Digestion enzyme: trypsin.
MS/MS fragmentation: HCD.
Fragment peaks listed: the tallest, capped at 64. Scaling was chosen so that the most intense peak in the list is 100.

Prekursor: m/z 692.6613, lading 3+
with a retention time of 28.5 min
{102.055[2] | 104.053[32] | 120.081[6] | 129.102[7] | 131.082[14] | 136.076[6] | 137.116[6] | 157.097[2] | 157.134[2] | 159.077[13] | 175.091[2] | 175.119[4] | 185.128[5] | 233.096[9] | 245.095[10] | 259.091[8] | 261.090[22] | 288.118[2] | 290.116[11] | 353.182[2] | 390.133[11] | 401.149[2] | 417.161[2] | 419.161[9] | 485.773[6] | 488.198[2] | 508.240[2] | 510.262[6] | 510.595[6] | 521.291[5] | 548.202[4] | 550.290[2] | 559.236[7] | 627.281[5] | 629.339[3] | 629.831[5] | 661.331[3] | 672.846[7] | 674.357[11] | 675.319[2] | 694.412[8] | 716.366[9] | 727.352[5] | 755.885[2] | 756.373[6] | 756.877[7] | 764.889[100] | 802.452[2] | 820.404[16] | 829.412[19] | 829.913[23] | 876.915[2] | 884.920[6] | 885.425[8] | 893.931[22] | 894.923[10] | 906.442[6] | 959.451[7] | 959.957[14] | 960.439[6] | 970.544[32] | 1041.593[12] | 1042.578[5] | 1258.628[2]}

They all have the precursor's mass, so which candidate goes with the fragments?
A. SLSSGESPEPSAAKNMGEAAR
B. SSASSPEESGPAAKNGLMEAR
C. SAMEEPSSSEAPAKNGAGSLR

C

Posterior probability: 99%
Fragment annotation: 102.055 imm E, 104.053 imm M, 131.082 a(2), 159.077 b(2), 175.119 y(1), 233.096 internal-ME-28, 259.091 internal-EE, 261.090 internal-ME, 288.118 internal-SEA, 290.116 b(3), 390.133 internal-MEE, 401.149 b(4)-18, 419.161 b(4), 485.773 y(10)^2+, 488.198 internal-PSSSE, 521.291 y(11)^2+, 548.202 b(5), 559.236 internal-PSSSEA, 672.846 y(14)^2+, 674.357 y(7), 716.366 y(15)^2+, 755.885 y(16)-18^2+, 756.373 y(16)-17^2+, 756.877 y(16)-17^2+ isotope, 764.889 y(16)^2+, 802.452 y(8), 820.404 y(17)-18^2+, 829.412 y(17)^2+, 829.913 y(17)^2+ isotope, 884.920 y(18)-18^2+, 885.425 y(18)-17^2+, 893.931 y(18)^2+, 959.451 y(19)^2+, 959.957 y(19)^2+ isotope, 970.544 y(10)